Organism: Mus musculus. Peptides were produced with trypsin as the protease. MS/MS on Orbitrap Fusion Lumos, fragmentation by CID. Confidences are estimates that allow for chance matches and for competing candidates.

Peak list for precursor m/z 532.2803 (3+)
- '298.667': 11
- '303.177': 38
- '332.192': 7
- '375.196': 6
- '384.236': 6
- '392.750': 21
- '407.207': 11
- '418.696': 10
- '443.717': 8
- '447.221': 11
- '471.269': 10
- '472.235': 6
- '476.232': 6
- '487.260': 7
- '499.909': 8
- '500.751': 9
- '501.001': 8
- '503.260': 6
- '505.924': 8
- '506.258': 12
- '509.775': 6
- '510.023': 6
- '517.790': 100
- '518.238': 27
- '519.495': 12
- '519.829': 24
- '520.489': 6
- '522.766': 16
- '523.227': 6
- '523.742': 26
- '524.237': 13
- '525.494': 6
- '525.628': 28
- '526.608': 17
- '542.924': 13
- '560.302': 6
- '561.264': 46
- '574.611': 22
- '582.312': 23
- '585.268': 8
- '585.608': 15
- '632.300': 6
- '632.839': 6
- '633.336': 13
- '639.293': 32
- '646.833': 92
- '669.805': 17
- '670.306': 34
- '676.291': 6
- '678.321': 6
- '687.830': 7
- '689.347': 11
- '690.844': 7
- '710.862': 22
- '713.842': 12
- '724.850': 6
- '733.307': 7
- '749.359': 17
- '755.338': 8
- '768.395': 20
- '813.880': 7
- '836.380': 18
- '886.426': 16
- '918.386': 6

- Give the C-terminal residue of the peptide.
  Arginine, symbol R.

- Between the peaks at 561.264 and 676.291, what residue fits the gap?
  Observed 115.027, residue mass 115.027, matched to aspartate (D).

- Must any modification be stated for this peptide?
  None to report.

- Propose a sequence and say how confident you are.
  RGRPEIPLDEEQR (confidence 99%)

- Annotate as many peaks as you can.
  298.667 [b5^2+], 303.177 [y2], 443.717 [y7^2+], 517.790 [b9^2+], 526.608 [precursor-NH3^3+], 561.264 [y4], 582.312 [b10^2+], 646.833 [b11^2+], 676.291 [y5], 710.862 [b12^2+], 886.426 [y7]

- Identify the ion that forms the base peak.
  Ion b9^2+ is the peak at m/z 517.790: the first 9 residues (RGRPEIPLD), charge 2+.

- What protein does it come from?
  Histone-lysine N-methyltransferase SETD2 (Setd2, E9Q5F9), residues 955 to 967.